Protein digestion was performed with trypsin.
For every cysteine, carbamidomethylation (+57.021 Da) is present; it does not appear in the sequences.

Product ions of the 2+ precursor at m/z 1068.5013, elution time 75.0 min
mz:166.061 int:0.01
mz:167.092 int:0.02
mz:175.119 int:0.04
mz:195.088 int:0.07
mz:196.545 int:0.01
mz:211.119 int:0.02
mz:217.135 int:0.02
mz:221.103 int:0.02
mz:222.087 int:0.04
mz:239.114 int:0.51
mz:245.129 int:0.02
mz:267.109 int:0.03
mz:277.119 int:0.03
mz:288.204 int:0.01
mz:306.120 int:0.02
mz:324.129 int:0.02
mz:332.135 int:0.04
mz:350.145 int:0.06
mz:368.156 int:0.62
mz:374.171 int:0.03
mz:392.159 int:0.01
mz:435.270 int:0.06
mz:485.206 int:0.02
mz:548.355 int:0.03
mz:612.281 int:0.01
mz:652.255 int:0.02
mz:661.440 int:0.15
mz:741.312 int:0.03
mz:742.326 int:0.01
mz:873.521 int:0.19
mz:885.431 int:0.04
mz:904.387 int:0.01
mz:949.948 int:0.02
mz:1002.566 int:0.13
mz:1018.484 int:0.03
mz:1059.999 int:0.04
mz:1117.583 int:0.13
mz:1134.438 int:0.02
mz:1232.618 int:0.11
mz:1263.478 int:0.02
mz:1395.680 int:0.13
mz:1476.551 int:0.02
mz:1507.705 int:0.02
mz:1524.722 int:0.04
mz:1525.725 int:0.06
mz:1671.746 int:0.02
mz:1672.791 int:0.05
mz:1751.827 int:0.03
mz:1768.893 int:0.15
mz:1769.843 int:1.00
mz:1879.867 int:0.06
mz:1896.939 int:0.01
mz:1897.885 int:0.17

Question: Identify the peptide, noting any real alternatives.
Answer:
1. THEPFEYDDEPDLLFIR, probability 99%

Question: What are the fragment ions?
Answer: {"175.12": "y1", "211.12": "a2", "217.14": "internal PF-CO", "221.10": "b2-H2O", "239.11": "b2", "245.13": "internal PF", "267.11": "internal HE", "277.12": "internal FE", "288.20": "y2", "350.15": "b3-H2O", "368.16": "b3", "374.17": "internal EPF", "435.27": "y3", "548.36": "y4", "612.28": "b5", "661.44": "y5", "741.31": "b6", "873.52": "y7", "904.39": "b7", "1002.57": "y8", "1117.58": "y9", "1134.44": "b9", "1232.62": "y10", "1263.48": "b10", "1395.68": "y11", "1507.71": "y12-NH3", "1524.72": "y12", "1525.73": "y12 13C", "1751.83": "y14-NH3", "1879.87": "y15-H2O", "1897.89": "y15"}

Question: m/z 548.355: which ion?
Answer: Peak at m/z 548.355, assigned y4: the last 4 residues (LFIR), charge 1+.

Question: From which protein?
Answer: HECT-type E3 ubiquitin transferase (SMACR_06263, A0A8S8ZDN5), residues 2181 to 2197.

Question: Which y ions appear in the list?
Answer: y1, y2, y3, y4, y5, y7, y8, y9, y10, y11, y12 and y15.